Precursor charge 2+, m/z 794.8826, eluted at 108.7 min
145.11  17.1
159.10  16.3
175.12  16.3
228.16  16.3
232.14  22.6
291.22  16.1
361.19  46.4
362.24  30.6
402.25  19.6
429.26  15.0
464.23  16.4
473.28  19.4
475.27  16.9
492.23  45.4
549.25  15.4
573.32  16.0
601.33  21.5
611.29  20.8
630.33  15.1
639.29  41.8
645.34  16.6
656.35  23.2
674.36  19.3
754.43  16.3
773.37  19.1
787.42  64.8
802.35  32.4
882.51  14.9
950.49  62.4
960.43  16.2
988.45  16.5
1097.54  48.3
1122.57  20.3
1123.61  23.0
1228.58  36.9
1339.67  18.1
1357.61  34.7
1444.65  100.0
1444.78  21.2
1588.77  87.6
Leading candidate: [iTRAQ4plex]-SEMFYWQALNR
How sure: 0.99
Not ruled out: nothing close
Modifications: an iTRAQ 4-plex tag on the N-terminus
Formula: C70[13C]3H105N18[15N]O19S
Calculated mass: 1587.7626 Da
Mass error: -7.5 ppm
Backbone bonds with an ion: 9 of 10
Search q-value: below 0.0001
From protein: Alpha-ketoacid dehydrogenase subunit beta (DN052_00380, A0A2W1K3X8)
Protein positions: 2-12
Stretches of unproven order: L9-N10
Peak identities:
145.11  17.1 [?]
159.10  16.3 [?]
175.12  16.3 [y1]
228.16  16.3 [?]
232.14  22.6 [b1]
291.22  16.1 [?]
361.19  46.4 [b2]
362.24  30.6 [?]
402.25  19.6 [y3]
429.26  15.0 [?]
464.23  16.4 [a3]
473.28  19.4 [y4]
475.27  16.9 [?]
492.23  45.4 [b3]
549.25  15.4 [?]
573.32  16.0 [?]
601.33  21.5 [?]
611.29  20.8 [?]
630.33  15.1 [?]
639.29  41.8 [b4]
645.34  16.6 [?]
656.35  23.2 [?]
674.36  19.3 [?]
754.43  16.3 [?]
773.37  19.1 [?]
787.42  64.8 [y6]
802.35  32.4 [b5]
882.51  14.9 [?]
950.49  62.4 [y7]
960.43  16.2 [?]
988.45  16.5 [b6]
1097.54  48.3 [y8]
1122.57  20.3 [?]
1123.61  23.0 [?]
1228.58  36.9 [y9]
1339.67  18.1 [?]
1357.61  34.7 [?]
1444.65  100.0 [?]
1444.78  21.2 [?]
1588.77  87.6 [p]

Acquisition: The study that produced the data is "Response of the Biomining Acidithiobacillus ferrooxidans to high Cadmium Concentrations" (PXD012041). Source species: Acidithiobacillus ferrooxidans ATCC 53993. Sample conditions: strain: ATCC 53993; material: cells; itraq mix: control (114), adapted to 100 mM CdSO4 (115), 60 min shock in 75 mM CdSO4 (116). Digested with trypsin. Measurements were performed with TripleTOF 5600 as the instrument.